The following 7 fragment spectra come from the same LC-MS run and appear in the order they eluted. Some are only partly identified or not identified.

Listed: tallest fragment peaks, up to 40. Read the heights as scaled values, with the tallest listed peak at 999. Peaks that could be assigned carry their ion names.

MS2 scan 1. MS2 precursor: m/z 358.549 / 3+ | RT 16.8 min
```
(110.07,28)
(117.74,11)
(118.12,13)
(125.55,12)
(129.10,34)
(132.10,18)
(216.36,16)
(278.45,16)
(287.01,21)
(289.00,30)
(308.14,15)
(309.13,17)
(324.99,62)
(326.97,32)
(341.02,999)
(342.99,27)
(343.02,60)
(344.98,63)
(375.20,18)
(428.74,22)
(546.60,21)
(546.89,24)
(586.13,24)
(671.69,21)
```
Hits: none found

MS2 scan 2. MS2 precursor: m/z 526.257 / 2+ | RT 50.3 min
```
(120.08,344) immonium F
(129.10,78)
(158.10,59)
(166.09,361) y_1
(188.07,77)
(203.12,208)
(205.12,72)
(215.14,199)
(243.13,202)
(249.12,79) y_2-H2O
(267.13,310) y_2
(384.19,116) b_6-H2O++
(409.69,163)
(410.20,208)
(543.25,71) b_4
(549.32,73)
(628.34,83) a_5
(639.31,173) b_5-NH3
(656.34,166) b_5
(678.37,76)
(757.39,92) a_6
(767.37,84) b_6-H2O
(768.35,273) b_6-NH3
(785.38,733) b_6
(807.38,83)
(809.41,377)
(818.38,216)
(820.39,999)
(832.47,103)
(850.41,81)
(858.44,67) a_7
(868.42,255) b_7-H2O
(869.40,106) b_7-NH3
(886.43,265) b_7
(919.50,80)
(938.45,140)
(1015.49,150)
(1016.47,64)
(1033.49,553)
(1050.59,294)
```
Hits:
* QEREIETF, probability 90%
Elemental formula: C45H70N12O17
Calculated mass: 1050.4982 Da
Order taken from the database: Q1-E4
Probably co-isolated: IEMETKTSI (2+), giving 243.13 [b_2], 549.32 [y_5], 678.37 [y_6], 809.41 [y_7], 938.45 [y_8]

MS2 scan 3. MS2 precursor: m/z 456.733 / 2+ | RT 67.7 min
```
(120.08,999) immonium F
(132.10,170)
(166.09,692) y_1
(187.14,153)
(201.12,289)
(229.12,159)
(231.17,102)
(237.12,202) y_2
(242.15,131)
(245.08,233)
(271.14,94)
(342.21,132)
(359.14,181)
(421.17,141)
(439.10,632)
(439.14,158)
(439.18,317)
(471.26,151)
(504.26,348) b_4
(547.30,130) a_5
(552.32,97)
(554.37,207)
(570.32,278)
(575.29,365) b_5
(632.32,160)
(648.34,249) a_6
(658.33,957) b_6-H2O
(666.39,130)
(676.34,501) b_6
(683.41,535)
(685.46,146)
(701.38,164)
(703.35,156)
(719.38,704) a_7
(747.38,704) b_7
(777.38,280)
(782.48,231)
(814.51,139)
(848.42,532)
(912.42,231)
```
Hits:
* REAFATAF, probability 90%
Elemental formula: C42H61N11O12
Calculated mass: 911.4501 Da
Order taken from the database: R1-F4

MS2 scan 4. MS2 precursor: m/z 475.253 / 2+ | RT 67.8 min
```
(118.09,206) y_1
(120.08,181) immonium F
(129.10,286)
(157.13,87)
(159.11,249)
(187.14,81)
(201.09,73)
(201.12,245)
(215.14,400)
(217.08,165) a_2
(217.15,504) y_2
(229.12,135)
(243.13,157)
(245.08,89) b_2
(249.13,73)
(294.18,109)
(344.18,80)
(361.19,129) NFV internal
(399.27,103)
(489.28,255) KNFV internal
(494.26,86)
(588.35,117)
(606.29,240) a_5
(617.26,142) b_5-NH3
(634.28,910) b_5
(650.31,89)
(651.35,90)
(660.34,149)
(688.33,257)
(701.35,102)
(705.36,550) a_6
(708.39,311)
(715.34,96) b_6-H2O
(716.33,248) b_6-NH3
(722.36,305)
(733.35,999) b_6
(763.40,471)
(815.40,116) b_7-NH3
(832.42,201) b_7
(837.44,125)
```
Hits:
* DEKNFVVV, probability 85%
Elemental formula: C43H68N10O14
Calculated mass: 948.4916 Da
Order taken from the database: D1-E2, K3-F5

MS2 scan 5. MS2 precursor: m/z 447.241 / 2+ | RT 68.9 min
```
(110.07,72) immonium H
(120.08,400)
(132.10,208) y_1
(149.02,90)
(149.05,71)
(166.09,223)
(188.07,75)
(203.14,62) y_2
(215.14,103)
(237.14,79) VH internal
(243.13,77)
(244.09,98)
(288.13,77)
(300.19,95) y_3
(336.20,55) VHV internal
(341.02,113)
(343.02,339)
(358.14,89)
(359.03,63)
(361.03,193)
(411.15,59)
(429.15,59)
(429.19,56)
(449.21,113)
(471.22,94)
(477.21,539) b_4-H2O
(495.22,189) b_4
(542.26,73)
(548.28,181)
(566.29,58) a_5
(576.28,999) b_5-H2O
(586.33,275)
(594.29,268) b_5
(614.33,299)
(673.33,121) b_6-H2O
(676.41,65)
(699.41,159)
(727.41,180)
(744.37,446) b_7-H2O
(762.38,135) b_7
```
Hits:
* EEVHVPAL, probability 85%
Elemental formula: C40H64N10O13
Calculated mass: 892.4654 Da
Order taken from the database: E1-H4

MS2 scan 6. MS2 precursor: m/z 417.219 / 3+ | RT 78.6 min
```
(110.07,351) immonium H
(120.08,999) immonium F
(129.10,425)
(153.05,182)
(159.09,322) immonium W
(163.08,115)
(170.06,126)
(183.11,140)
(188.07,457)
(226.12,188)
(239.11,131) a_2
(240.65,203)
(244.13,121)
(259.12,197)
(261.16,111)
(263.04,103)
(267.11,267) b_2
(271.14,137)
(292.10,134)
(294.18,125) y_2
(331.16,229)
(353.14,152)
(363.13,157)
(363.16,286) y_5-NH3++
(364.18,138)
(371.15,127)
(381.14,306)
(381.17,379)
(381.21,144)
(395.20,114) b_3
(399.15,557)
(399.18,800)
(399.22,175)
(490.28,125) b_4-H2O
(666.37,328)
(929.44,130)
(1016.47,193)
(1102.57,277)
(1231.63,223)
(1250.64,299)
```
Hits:
* HEKIWFDKF, probability 40%

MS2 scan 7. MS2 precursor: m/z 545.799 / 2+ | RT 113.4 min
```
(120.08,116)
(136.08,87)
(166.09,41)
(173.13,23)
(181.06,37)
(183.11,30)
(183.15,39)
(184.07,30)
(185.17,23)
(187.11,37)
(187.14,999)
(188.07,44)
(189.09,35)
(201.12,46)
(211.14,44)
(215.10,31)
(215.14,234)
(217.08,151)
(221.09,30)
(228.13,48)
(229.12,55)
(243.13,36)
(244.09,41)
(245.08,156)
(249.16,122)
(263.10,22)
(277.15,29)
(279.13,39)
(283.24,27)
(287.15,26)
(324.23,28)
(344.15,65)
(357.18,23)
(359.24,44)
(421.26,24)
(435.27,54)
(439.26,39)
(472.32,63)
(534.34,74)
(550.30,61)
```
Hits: not identified

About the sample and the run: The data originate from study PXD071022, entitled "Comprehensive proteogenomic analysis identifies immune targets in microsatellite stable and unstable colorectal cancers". The material is from Homo sapiens. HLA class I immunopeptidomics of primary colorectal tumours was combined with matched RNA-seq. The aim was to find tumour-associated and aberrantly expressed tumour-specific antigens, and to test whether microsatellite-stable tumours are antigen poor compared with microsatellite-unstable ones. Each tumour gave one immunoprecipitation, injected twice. Sample conditions: material: primary tumor tissue (large intestine); clinical group: colorectal adenocarcinoma; extract: HLA class I peptides (W6/32 immunoprecipitation). Undigested sample; no protease applied. Note that the instrument was Orbitrap Ascend.